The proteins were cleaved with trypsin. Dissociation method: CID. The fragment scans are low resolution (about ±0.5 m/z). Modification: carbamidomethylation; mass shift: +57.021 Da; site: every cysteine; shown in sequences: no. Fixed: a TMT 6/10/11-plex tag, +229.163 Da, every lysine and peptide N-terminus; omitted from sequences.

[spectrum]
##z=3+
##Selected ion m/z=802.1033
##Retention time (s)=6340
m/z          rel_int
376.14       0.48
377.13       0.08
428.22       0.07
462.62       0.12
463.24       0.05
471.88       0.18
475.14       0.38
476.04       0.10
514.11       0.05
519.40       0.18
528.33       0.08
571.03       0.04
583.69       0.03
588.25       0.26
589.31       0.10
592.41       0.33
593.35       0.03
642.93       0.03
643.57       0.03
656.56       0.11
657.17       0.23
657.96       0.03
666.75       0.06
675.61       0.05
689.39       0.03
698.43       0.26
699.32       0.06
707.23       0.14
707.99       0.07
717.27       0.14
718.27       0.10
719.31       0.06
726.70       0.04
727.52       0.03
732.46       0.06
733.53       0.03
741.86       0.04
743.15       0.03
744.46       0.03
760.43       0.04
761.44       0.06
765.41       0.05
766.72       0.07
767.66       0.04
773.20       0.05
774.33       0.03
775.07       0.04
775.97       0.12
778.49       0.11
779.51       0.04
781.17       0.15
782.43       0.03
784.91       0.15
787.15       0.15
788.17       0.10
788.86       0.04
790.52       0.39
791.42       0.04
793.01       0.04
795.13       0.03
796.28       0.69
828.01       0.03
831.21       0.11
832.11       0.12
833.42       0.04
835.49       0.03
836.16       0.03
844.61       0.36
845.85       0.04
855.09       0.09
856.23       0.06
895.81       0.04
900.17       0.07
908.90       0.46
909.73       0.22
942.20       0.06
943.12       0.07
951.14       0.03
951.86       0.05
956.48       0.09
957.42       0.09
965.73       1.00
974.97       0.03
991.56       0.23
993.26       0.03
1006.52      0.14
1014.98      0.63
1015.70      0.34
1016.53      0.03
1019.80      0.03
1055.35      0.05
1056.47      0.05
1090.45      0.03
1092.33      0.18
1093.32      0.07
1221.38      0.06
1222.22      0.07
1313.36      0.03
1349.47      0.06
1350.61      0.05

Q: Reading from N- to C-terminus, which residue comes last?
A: Residue: lysine (K).

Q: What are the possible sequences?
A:
* LEVFHSIQETCNELVK (confident)

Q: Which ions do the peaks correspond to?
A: 376.14 y1+ | 475.14 y2+ | 588.25 y3+ | 717.27 y4+ | 831.21 y5+ | 1092.33 y7+ | 1221.38 y8+ | 1349.47 y9+ | 471.88 b6++ | 1055.35 b7+ | 528.33 b7++ | 592.41 b8++ | 657.17 b9++ | 707.23 b10++ | 787.15 b11++ | 844.61 b12++ | 908.90 b13++ | 965.73 b14++ | 1014.98 b15++ | 698.43 b10-H2O++ | 956.48 b14-H2O++ | 796.28 precursor-H2O+++ | 377.13 y1+ isotope | 476.04 y2+ isotope | 589.31 y3+ isotope | 1093.32 y7+ isotope | 1350.61 y9+ isotope

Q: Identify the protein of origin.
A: Islet cell autoantigen 1-like protein (Ica1l, Q3TY65), residues 53 to 68.

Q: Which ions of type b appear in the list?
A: b6, b7, b8, b9, b10, b11, b12, b13, b14 and b15.